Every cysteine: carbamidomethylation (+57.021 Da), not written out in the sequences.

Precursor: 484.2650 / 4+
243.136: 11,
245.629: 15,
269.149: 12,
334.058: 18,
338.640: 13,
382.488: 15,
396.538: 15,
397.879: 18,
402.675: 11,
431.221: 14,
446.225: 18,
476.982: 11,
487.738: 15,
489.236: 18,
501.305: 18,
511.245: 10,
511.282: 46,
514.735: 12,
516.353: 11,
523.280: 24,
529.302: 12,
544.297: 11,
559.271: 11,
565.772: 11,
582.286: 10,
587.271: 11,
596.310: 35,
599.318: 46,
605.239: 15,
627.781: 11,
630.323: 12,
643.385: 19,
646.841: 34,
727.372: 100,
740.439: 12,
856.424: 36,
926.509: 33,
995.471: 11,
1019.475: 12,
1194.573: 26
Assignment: KAIDTITAGHADSHQLKK
Match confidence: 90%
Close rivals: none
Modified residues: none
Chemical formula: C83H140N26O27
Theoretical neutral mass: 1933.0381 Da
Precursor error: -3.7 ppm
Share of listed intensity explained: 31%
Bonds covered: 6 of 17
Source protein: Amino acid transporter (CCNA_00435, A0A0H3C3Q5)
Protein positions: 15-32
Protein's organism: Caulobacter vibrioides
Neutral mass: 1933.031 Da
Marked peaks:
b_5-H2O	511.282
y_11(2+)	596.310
y_12(2+)	646.841
y_8	926.509
y_9-H2O(2+)	523.280
a_5	501.305
y_11(3+)	397.879
b_5	529.302
y_6	740.439
y_4	516.353

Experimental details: Taxonomy: Caulobacter vibrioides NA1000. Sample details: strain: NA1000; medium: PYE. The proteins were cleaved with trypsin. Which instrument? timsTOF Pro.